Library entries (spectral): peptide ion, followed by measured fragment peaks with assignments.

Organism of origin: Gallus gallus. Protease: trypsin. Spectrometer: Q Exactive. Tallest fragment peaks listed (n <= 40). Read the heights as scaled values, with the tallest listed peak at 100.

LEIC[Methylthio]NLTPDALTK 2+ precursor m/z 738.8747
102.055,12 = imm E;
120.082,10;
136.076,21;
175.119,12;
187.112,10;
195.079,10;
199.111,12;
201.122,11;
215.139,58 = a2;
227.114,11;
235.105,11;
243.134,100 = b2;
248.161,12 = y2;
264.055,11;
284.127,16 = int(PDA);
298.140,11;
306.140,12;
314.148,10;
324.121,10;
341.161,9;
356.217,12 = b3;
361.235,9;
377.131,18 = int(IC[Methylthio]N);
397.211,11 = int(PDAL);
432.277,19 = y4;
498.263,20;
628.341,13;
644.362,74 = y6;
677.332,18;
745.409,50 = y7;
790.411,22;
858.492,16 = y8;
902.535,24;
937.480,35;
972.537,20 = y9;
1050.565,12;
1121.534,34 = y10;
1137.595,26;
1234.615,15 = y11;
1266.638,8
Confidence: 0.99

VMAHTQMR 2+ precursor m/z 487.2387
101.075,7;
104.053,14 = imm M;
110.073,54 = imm H;
129.101,35;
130.081,11;
136.077,14;
147.113,14;
155.118,68;
158.089,5;
175.113,31;
181.110,10 = int(AH-CO);
192.082,6;
203.120,83 = a2;
209.104,24 = int(AH);
231.116,32 = b2;
240.135,6;
306.159,6 = y2;
327.660,44 = y5-H2O^2;
336.666,66 = y5^2;
340.145,6 = int(MAH);
363.179,27 = y6-H2O^2;
372.186,34 = y6^2;
411.219,6;
420.191,4;
428.699,12 = y7-H2O^2;
434.218,15 = y3;
437.705,43 = y7^2;
478.235,9 = prec-H2O^2;
480.763,14;
489.262,48;
517.261,7 = y4-H2O;
535.265,73 = y4;
646.331,9;
654.307,7;
672.324,49 = y5;
703.352,15;
743.361,100 = y6;
803.410,10;
831.408,13;
874.399,21 = y7
Confidence: 0.99